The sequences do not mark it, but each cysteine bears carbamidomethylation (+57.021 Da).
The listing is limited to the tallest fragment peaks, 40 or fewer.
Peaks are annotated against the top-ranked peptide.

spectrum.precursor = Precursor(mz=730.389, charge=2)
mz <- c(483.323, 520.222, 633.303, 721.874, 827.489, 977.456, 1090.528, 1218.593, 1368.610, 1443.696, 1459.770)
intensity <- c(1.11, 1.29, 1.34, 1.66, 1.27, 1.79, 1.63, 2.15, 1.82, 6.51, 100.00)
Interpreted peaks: 483.323: b4 | 520.222: y4 | 633.303: y5 | 721.874: p-NH3(2+) | 827.489: b7 | 977.456: y8 | 1090.528: y9 | 1218.593: y10 | 1459.770: p
Call: KLQINMVIEDEK [highly likely, 90%]
Modifications: none; Chemical formula: C63H110N16O21S; Share of listed intensity explained: 93%; Species: Periconia digitata

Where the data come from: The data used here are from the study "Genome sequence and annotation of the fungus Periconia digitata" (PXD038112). Biological source: Periconia digitata. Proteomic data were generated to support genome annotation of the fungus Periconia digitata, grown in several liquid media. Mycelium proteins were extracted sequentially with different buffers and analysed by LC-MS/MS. Sample conditions: strain: Y3 (CNCM I-4278); material: mycelium. Protease: trypsin. The data come from timsTOF Pro.